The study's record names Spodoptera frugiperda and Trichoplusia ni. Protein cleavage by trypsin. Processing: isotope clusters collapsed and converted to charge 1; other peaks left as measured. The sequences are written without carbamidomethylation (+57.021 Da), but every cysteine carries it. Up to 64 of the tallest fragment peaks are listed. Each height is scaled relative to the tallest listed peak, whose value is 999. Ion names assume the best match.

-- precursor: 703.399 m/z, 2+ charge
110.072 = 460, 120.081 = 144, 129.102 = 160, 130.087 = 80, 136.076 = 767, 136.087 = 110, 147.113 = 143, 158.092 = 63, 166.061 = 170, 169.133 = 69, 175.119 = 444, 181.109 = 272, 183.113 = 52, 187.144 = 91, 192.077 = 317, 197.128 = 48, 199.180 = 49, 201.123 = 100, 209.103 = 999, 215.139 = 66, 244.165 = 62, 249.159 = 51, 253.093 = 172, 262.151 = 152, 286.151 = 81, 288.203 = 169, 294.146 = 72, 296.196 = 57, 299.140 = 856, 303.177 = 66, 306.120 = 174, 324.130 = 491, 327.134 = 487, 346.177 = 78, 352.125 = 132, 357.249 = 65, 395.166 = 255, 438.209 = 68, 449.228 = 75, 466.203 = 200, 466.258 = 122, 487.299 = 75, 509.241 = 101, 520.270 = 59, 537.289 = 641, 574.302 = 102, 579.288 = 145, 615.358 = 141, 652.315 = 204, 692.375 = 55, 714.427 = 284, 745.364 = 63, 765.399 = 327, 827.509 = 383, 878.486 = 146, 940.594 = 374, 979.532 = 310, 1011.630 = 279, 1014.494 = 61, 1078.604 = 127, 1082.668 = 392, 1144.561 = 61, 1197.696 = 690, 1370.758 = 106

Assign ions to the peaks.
{"110.072": "imm(H)", "158.092": "y1-NH3", "175.119": "y1", "181.109": "a2", "209.103": "b2", "253.093": "int(HD)", "286.151": "y2-NH3", "303.177": "y2", "306.120": "b3-H2O", "324.130": "b3", "395.166": "b4", "438.209": "a5", "466.203": "b5", "487.299": "y4", "579.288": "b6", "615.358": "y5", "692.375": "b7", "714.427": "y6", "827.509": "y7", "940.594": "y8", "1011.630": "y9", "1082.668": "y10", "1197.696": "y11"}

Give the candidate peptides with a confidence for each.
AHDAALLVQAIQR (0.99)

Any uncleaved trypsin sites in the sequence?
It has none.

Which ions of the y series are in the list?
y1, y2, y4, y5, y6, y7, y8, y9, y10 and y11.